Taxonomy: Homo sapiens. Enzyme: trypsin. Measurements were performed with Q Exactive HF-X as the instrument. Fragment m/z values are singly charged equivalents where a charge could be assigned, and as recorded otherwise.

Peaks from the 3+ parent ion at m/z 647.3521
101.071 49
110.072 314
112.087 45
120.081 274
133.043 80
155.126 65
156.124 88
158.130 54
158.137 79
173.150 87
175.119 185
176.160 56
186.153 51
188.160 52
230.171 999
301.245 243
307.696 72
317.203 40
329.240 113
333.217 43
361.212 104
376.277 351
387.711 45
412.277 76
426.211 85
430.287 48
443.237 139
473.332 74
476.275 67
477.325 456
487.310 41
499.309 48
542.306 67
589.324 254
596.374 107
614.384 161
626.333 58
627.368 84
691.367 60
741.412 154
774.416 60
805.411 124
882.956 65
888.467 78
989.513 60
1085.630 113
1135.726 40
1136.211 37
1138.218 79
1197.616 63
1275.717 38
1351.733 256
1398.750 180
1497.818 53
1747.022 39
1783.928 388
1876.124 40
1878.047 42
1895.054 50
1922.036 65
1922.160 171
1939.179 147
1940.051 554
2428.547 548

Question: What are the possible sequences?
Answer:
* (+229.16)-MLDHEGK(+229.16)EVPGNR 99%

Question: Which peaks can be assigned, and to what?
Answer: 175.119 (y1 +R); 443.237 (y4 +PGN); 542.306 (y5 +V); 1085.630 (y8 +GK(+229.16)E); 1351.733 (y10 +HE); 361.212 (b1 +(+229.16)-M); 589.324 (b3 +LD); 1398.750 (b8); 1497.818 (b9 +V); 426.211 (y4-NH3); 691.367 (b8-NH3 2+); 333.217 (a1); 1940.051 (precursor); 110.072 (imm. H); 112.087 (imm. R-NH3); 230.171 (cleaved tag)

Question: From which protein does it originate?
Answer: Pre-mRNA-splicing factor ISY1 homolog (ISY1, Q9ULR0), residues 106 to 118.

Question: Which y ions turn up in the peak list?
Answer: y1, y4, y5, y8 and y10.

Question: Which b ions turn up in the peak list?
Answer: b1, b3, b8 and b9.

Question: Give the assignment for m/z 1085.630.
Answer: At m/z 1085.630: y8, corresponding to the last 8 residues (GKEVPGNR), charge 1+.